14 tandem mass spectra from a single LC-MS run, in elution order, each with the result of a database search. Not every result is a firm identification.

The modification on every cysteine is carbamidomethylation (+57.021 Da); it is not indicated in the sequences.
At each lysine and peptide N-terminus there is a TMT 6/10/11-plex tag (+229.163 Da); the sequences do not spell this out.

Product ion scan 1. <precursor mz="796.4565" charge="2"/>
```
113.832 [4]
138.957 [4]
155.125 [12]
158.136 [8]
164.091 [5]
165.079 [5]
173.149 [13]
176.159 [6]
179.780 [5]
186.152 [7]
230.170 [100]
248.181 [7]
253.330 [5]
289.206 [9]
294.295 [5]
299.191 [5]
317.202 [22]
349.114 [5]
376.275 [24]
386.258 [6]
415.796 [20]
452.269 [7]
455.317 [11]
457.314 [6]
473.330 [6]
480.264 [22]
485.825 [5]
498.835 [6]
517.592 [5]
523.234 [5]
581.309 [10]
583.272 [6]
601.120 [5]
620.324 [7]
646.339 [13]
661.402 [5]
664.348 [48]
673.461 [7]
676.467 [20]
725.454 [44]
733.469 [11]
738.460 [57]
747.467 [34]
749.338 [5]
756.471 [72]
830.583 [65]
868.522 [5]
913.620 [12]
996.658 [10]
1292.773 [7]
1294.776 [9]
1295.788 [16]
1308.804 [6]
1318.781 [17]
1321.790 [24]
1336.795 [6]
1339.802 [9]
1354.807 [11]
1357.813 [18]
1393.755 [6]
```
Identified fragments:
376.28 → y1 +K
830.58 → y3 +PK
317.20 → b1 +S
480.26 → b2 +Y
581.31 → b3 +T
913.62 → y4-H3PO4
457.31 → y4-H3PO4++
664.35 → b4-H3PO4
289.21 → a1
452.27 → a2
747.47 → parent-H3PO4++
230.17 → intact tag
Ranking:
1. SYTT(+79.97)PKK: 99%

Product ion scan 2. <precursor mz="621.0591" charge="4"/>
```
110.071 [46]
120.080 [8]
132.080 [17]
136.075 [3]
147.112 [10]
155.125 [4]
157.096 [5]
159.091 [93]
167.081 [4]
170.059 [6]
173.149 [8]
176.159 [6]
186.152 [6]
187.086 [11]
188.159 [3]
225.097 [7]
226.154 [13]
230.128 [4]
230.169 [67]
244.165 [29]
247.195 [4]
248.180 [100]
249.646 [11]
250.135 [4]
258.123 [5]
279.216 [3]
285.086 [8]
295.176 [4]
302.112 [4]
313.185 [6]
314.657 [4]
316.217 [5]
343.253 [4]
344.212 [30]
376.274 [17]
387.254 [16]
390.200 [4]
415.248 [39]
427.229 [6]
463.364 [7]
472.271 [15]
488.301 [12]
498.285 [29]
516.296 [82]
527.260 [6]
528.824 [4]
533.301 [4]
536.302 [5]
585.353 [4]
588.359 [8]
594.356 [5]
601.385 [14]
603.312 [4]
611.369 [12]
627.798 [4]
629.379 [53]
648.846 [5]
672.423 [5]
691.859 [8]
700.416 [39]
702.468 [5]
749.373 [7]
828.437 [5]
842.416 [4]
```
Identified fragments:
376.27 → y1 +K
344.21 → b1 +N
415.25 → b2 +A
516.30 → b3 +T
629.38 → b4 +L
700.42 → b5 +A
536.30 → y8-H3PO4++
691.86 → y11-H3PO4++
749.37 → y12-H3PO4++
842.42 → y13-H3PO4++
498.29 → b3-H2O
611.37 → b4-H2O
316.22 → a1
387.25 → a2
488.30 → a3
601.39 → a4
672.42 → a5
225.10 → int SH
230.13 → int AW-CO
258.12 → int AW
302.11 → int WD
110.07 → immonium H
159.09 → immonium W
230.17 → intact tag
Ranking:
1. NATLAWDSSHSSIQNS(+79.97)PK: 85%
2. NATLAWDSSHSS(+79.97)IQNSPK: 5%

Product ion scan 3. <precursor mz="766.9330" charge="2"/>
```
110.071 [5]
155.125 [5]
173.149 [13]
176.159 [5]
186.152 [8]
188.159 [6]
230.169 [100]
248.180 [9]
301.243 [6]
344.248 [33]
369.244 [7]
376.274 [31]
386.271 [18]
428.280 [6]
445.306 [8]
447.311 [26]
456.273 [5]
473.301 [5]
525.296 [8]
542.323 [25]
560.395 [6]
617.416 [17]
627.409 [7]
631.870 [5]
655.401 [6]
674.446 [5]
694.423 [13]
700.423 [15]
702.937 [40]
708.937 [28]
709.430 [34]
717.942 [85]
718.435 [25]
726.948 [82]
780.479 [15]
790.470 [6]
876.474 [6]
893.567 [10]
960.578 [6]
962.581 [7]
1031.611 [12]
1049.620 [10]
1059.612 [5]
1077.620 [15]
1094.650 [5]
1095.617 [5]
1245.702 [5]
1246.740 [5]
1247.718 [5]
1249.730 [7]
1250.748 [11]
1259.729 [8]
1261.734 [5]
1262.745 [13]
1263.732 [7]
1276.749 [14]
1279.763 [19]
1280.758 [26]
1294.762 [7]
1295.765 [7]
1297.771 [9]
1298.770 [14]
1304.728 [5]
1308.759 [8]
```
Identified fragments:
376.27 → y1 +K
447.31 → y2 +A
560.40 → y3 +I
617.42 → y4 +G
780.48 → y5 +Y
893.57 → y6 +L
386.27 → b1 +R
473.30 → b2 +S
962.58 → y7-H3PO4
1049.62 → y8-H3PO4
456.27 → b2-NH3
542.32 → b3-H3PO4
655.40 → b4-H3PO4
1059.61 → b8-H3PO4
445.31 → a2
717.94 → parent-H3PO4++
230.17 → intact tag
Ranking:
1. RSS(+79.97)LYGIAK: 98%

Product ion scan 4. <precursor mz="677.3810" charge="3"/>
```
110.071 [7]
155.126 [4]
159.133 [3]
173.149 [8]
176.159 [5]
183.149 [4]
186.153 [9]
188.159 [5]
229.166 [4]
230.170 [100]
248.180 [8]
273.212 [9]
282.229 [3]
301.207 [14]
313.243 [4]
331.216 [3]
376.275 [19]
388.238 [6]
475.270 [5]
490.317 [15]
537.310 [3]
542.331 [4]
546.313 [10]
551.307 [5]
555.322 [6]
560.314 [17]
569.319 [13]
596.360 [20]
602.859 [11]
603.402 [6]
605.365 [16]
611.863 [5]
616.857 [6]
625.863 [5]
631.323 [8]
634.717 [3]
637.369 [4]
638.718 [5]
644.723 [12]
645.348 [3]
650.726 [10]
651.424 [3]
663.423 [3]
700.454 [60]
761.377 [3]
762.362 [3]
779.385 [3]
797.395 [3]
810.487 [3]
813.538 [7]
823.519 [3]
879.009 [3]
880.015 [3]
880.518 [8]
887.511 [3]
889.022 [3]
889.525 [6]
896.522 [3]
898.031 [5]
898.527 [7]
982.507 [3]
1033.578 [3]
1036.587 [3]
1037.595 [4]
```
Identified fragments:
376.28 → y1 +K
490.32 → y2 +N
603.40 → y3 +L
700.45 → y4 +P
813.54 → y5 +I
651.42 → y7++ +MK
301.21 → b1 +A
388.24 → b2 +S
475.27 → b3 +S
631.32 → b5-H3PO4
762.36 → b6-H3PO4
560.31 → b7-H3PO4++
616.86 → b8-H3PO4++
273.21 → a1
644.72 → parent-H3PO4+++
230.17 → intact tag
Ranking:
1. ASSSS(+79.97)MKIPLNK: 50%
2. ASSS(+79.97)SMKIPLNK: 45%

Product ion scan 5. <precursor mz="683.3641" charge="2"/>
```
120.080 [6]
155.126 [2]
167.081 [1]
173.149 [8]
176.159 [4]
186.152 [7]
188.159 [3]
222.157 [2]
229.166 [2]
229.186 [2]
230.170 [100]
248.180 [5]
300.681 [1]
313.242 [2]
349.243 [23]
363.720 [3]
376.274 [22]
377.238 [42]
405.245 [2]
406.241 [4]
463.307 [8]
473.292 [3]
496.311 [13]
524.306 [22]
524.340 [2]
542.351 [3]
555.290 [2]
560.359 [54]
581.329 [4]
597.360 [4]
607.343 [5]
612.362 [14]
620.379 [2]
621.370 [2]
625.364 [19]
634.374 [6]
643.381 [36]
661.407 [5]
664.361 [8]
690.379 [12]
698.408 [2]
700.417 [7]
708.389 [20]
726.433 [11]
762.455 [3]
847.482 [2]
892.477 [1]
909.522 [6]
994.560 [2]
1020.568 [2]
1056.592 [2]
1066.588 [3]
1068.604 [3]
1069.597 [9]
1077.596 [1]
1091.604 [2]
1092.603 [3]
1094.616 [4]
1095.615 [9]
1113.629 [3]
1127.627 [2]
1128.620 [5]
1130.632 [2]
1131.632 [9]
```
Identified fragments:
376.27 → y1 +K
463.31 → y2 +S
560.36 → y3 +P
661.41 → y4 +T
377.24 → b1 +F
524.31 → b2 +F
542.35 → y3-H2O
607.34 → b3-H3PO4
708.39 → b4-H3PO4
892.48 → b6-H3PO4
349.24 → a1
496.31 → a2
634.37 → parent-H3PO4++
120.08 → immonium F
230.17 → intact tag
Ranking:
1. FFT(+79.97)TPSK: 75%
2. FFTT(+79.97)PSK: 20%

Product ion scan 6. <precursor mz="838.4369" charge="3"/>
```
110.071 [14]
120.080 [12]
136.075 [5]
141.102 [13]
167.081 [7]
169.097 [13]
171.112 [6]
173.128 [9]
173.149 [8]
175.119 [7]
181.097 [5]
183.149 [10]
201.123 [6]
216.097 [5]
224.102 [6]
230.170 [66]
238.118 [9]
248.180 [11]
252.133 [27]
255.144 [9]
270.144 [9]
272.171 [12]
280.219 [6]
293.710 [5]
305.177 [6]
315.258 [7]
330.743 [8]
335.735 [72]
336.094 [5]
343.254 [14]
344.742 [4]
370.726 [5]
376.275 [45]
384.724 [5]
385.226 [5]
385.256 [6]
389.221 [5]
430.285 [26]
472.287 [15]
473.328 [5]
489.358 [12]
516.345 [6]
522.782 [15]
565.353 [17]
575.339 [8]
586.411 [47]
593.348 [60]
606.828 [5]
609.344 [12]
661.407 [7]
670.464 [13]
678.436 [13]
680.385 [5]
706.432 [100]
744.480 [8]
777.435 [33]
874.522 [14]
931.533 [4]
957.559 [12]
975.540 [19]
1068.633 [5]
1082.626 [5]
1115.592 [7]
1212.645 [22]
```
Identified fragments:
175.12 → y1 +R
272.17 → y2 +P
385.26 → y3 +L
472.29 → y4 +S
609.34 → y5 +H
305.18 → y5++
680.39 → y6 +A
777.44 → y7 +P
389.22 → y7++
975.54 → y9 +PT
343.25 → b1 +L
430.29 → b2 +S
593.35 → b3 +Y
706.43 → b4 +L
874.52 → b6 +PA
255.14 → y2-NH3
522.78 → y10-H3PO4++
1115.59 → y11-H3PO4
1212.65 → y12-H3PO4
606.83 → y12-H3PO4++
575.34 → b3-H2O
957.56 → b7-H2O
315.26 → a1
565.35 → a3
678.44 → a4
141.10 → int PA-CO
169.10 → int PA
173.13 → int TV-CO
201.12 → int TV
252.13 → int PAT-H2O
270.14 → int PAT
336.09 → int PAS(+79.97)
110.07 → immonium H
136.08 → immonium Y
230.17 → intact tag
Ranking:
1. LSYLPATVEPAS(+79.97)PTPAHSLPR: 95%

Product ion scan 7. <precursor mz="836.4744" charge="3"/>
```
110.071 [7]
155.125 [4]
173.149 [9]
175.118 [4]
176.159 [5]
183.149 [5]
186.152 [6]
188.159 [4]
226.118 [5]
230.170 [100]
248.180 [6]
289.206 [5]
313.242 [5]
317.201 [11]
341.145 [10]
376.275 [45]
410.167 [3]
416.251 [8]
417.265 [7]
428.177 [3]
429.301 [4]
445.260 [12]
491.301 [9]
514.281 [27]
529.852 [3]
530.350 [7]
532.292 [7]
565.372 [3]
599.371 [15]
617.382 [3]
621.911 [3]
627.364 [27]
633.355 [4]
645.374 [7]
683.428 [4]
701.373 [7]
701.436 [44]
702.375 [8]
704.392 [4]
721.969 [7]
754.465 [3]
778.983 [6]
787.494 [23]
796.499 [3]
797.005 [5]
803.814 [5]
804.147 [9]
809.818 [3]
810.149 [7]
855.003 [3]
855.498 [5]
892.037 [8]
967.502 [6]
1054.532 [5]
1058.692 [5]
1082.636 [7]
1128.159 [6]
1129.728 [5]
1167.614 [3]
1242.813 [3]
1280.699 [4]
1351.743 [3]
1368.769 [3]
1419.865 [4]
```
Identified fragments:
376.28 → y1 +K
491.30 → y2 +D
701.44 → y4 +PI
1058.69 → y5 +K
529.85 → y5++
1129.73 → y6 +A
565.37 → y6++
1242.81 → y7 +L
621.91 → y7++
721.97 → y9++ +SL
892.04 → y13++
317.20 → b1 +S
445.26 → b2 +Q
683.43 → y4-H2O
514.28 → b3-H3PO4
627.36 → b4-H3PO4
967.50 → b8-H3PO4
1054.53 → b9-H3PO4
1167.61 → b10-H3PO4
1280.70 → b11-H3PO4
1351.74 → b12-H3PO4
855.00 → b13-H3PO4++
289.21 → a1
417.27 → a2
803.81 → parent-H3PO4+++
226.12 → int PGA
341.15 → int PGAD
428.18 → int PGADS
429.30 → int AK
230.17 → intact tag
804.15 → parent-H3PO4+++ M+1
855.50 → b13-H3PO4++ M+1
Ranking:
1. SQS(+79.97)LPGADSLLAKPIDK: 85%
2. SQSLPGADS(+79.97)LLAKPIDK: 15%

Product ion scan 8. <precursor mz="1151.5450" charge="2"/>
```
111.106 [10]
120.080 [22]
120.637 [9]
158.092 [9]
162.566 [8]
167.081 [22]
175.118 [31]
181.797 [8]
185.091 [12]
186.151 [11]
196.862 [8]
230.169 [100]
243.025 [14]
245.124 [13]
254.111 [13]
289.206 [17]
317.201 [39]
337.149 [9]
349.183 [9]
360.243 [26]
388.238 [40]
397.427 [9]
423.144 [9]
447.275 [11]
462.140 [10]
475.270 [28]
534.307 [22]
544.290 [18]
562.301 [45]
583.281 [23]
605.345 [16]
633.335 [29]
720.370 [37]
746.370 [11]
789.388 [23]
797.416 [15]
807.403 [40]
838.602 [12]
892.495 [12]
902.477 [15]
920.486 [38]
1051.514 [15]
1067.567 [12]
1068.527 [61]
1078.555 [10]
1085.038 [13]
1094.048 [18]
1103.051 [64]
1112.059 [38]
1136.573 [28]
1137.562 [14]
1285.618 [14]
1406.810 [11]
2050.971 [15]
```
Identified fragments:
175.12 → y1 +R
349.18 → y3 +SS
583.28 → y5 +FS
797.42 → y7 +TL
1068.53 → y10 +PSS
317.20 → b1 +S
388.24 → b2 +A
475.27 → b3 +S
562.30 → b4 +S
633.34 → b5 +A
720.37 → b6 +S
807.40 → b7 +S
920.49 → b8 +L
158.09 → y1-NH3
245.12 → y2-NH3
544.29 → b4-H2O
789.39 → b7-H2O
902.48 → b8-H2O
1136.57 → b10-H3PO4
289.21 → a1
360.24 → a2
447.28 → a3
534.31 → a4
605.35 → a5
892.50 → a8
167.08 → int PS-H2O
185.09 → int PS
120.08 → immonium F
230.17 → intact tag
Ranking:
1. SASSASSLFS(+79.97)PSSTLFSSSR: 99%

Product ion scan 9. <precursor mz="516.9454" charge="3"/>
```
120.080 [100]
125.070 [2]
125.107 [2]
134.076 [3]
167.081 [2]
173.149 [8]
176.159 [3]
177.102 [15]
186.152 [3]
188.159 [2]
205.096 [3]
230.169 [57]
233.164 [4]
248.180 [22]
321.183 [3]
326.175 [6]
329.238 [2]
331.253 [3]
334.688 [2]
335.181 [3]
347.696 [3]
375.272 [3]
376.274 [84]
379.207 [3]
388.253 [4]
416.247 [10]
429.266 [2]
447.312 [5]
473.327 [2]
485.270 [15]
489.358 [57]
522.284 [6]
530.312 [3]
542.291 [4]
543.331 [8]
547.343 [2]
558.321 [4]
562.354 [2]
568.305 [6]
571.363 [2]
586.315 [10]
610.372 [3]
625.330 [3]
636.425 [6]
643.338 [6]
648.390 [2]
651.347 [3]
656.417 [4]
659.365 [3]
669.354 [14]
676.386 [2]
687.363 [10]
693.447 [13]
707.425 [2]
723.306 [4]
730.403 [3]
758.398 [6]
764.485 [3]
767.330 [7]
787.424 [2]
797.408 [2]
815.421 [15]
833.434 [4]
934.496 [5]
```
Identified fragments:
376.27 → y1 +K
489.36 → y2 +L
636.43 → y3 +F
693.45 → y4 +G
764.49 → y5 +A
416.25 → b1 +W
485.27 → b2-H3PO4
586.32 → b3-H3PO4
687.36 → b4-H3PO4
767.33 → b4-H2O
758.40 → b5-H3PO4
815.42 → b6-H3PO4
388.25 → a1
177.10 → int GF-CO
205.10 → int GF
120.08 → immonium F
230.17 → intact tag
Ranking:
1. WS(+79.97)TTAGFLK: 90%
2. WST(+79.97)TAGFLK: 5%

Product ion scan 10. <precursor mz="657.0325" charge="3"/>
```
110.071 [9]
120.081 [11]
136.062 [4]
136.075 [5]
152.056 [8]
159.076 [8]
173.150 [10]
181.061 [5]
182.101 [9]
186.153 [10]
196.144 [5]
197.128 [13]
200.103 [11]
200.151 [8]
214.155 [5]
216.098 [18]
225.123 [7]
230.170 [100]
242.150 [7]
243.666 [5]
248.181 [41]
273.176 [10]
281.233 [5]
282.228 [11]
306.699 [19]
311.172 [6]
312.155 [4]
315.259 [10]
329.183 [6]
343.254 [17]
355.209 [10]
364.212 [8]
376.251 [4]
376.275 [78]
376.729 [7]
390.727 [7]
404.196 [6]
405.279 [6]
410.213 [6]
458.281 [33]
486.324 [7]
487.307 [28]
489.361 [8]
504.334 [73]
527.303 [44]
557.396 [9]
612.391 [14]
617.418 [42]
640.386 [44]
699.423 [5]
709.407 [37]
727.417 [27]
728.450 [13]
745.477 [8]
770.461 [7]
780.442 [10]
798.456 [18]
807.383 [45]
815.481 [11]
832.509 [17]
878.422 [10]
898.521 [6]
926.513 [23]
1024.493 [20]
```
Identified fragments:
376.28 → y1 +K
504.33 → y2 +Q
617.42 → y3 +L
745.48 → y4 +Q
832.51 → y5 +S
343.25 → b1 +I
458.28 → b2 +D
1024.49 → b7
486.32 → y2-H2O
487.31 → y2-NH3
728.45 → y4-NH3
815.48 → y5-NH3
527.30 → b3-H3PO4
640.39 → b4-H3PO4
727.42 → b5-H3PO4
807.38 → b5-H2O
798.46 → b6-H3PO4
878.42 → b6-H2O
926.51 → b7-H3PO4
315.26 → a1
159.08 → int SA
200.10 → int AQ
214.16 → int QL-CO
216.10 → int SQ
242.15 → int QL
311.17 → int QLS-H2O
329.18 → int QLS
230.17 → intact tag
Ranking:
1. IDS(+79.97)LSAQLSQLQK: 99%

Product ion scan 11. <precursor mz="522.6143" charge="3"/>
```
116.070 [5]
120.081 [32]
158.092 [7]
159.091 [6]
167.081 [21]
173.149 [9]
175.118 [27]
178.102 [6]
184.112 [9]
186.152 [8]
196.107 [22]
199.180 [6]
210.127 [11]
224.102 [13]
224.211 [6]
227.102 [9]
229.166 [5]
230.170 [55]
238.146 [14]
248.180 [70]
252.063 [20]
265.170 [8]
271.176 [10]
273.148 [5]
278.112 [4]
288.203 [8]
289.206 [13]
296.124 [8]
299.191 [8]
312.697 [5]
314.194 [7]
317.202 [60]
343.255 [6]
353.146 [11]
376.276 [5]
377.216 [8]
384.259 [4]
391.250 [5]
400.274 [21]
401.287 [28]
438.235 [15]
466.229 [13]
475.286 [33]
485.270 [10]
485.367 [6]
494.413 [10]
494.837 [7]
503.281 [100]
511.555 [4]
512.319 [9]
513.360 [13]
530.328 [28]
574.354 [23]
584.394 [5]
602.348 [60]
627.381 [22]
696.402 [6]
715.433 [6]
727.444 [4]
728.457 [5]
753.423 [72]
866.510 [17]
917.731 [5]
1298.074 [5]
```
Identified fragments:
175.12 → y1 +R
288.20 → y2 +L
401.29 → y3 +I
530.33 → y4 +E
627.38 → y5 +P
314.19 → y5++
317.20 → b1 +S
503.28 → b2 +W
602.35 → b3 +V
715.43 → b4 +I
158.09 → y1-NH3
271.18 → y2-NH3
384.26 → y3-NH3
512.32 → y4-H2O
696.40 → y6-H3PO4
753.42 → y7-H3PO4
377.22 → y7-H3PO4++
866.51 → y8-H3PO4
485.27 → b2-H2O
289.21 → a1
475.29 → a2
574.35 → a3
227.10 → int PE
159.09 → immonium W
230.17 → intact tag
Ranking:
1. SWVIGS(+79.97)PEILR: 99%

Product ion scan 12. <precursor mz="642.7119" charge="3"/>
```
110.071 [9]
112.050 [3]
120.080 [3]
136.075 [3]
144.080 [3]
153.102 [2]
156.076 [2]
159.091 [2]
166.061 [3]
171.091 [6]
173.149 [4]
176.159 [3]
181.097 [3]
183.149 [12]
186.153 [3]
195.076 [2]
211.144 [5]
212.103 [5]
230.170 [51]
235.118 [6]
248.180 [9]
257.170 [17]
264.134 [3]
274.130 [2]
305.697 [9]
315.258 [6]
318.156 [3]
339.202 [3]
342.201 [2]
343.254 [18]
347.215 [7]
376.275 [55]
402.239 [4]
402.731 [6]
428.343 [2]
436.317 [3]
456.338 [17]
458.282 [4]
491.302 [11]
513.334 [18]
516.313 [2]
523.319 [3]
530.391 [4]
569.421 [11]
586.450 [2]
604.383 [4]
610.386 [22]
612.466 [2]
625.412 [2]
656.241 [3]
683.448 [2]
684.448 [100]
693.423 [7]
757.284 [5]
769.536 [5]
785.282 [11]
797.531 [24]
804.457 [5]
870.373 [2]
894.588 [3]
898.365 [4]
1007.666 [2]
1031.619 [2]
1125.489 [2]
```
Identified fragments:
376.28 → y1 +K
513.33 → y2 +H
257.17 → y2++
610.39 → y3 +P
305.70 → y3++
343.25 → b1 +L
456.34 → b2 +L
569.42 → b3 +L
684.45 → b4 +D
797.53 → b5 +I
894.59 → b6 +P
1007.67 → b7 +L
693.42 → y4-H3PO4
347.22 → y4-H3PO4++
1031.62 → y7-H3PO4
516.31 → y7-H3PO4++
315.26 → a1
428.34 → a2
769.54 → a5
183.15 → int IP-CO
211.14 → int IP
235.12 → int PH
339.20 → int PLQ
342.20 → int LLD
110.07 → immonium H
230.17 → intact tag
Ranking:
1. LLLDIPLQT(+79.97)PHK: 99%

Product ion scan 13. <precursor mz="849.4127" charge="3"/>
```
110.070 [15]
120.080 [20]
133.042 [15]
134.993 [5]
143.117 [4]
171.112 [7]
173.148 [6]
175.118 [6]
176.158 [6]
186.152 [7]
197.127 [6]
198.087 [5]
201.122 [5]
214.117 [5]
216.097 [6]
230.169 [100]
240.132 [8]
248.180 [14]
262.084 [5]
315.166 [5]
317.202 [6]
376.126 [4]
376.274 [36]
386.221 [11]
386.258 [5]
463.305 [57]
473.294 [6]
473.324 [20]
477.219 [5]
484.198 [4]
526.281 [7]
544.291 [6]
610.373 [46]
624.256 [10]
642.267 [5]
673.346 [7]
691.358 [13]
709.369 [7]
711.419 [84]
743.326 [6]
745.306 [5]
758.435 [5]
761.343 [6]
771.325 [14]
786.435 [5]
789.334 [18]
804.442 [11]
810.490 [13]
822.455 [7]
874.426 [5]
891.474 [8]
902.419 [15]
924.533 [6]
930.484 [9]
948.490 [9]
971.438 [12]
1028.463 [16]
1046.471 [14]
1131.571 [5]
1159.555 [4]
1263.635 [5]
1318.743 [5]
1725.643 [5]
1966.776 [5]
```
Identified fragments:
376.27 → y1 +K
463.31 → y2 +S
610.37 → y3 +F
711.42 → y4 +T
810.49 → y5 +V
924.53 → y6 +N
317.20 → b1 +S
484.20 → b2 +S(+79.97)
642.27 → b4 +GT
789.33 → b5 +F
902.42 → b6 +L
1046.47 → b8 +SG
1159.56 → b9 +L
386.22 → b2-H3PO4
544.29 → b4-H3PO4
624.26 → b4-H2O
691.36 → b5-H3PO4
771.33 → b5-H2O
804.44 → b6-H3PO4
891.47 → b7-H3PO4
971.44 → b7-H2O
948.49 → b8-H3PO4
1028.46 → b8-H2O
1263.64 → b11-H3PO4
761.34 → a5
874.43 → a6
143.12 → int GL-CO
171.11 → int GL
198.09 → int TN-H2O
201.12 → int LS
214.12 → int NV
216.10 → int TN
262.08 → int CT
315.17 → int TNV
376.13 → int CTN
120.08 → immonium F
133.04 → immonium C(cam)
230.17 → intact tag
Ranking:
1. SS(+79.97)GTFLSGLSDCTNVTFSK: 95%

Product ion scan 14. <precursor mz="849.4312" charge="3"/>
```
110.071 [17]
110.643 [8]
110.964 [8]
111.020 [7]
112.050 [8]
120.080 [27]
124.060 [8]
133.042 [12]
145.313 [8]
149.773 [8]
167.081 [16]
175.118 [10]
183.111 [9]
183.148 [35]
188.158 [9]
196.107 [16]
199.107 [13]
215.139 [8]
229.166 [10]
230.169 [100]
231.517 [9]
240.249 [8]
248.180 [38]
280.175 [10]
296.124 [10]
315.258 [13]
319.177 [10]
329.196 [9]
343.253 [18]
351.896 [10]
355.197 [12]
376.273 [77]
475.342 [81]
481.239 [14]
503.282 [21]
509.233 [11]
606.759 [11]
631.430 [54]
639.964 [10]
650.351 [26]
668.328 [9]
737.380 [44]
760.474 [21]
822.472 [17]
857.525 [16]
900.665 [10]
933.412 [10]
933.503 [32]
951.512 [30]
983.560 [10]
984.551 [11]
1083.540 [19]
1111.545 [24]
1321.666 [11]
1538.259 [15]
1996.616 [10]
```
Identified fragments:
376.27 → y1 +K
475.34 → y2 +V
631.43 → y4 +GV
760.47 → y5 +E
857.53 → y6 +P
343.25 → b1 +L
503.28 → b2 +C
650.35 → b3 +F
737.38 → b4 +S
951.51 → b6 +LT
1111.55 → b7 +C
1321.67 → b9 +PL
983.56 → y8-H3PO4
933.50 → b6-H2O
315.26 → a1
1083.54 → a7
215.14 → int LT
355.20 → int PLGS
120.08 → immonium F
133.04 → immonium C(cam)
230.17 → intact tag
Ranking:
1. LCFSLTCPLGSGS(+79.97)PEGVVK: 85%
2. LCFSLTCPLGS(+79.97)GSPEGVVK: 15%

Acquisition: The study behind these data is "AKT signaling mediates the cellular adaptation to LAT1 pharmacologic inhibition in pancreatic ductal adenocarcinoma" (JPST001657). Taxonomy: Homo sapiens. The digest was prepared with trypsin. MS instrument: Q Exactive.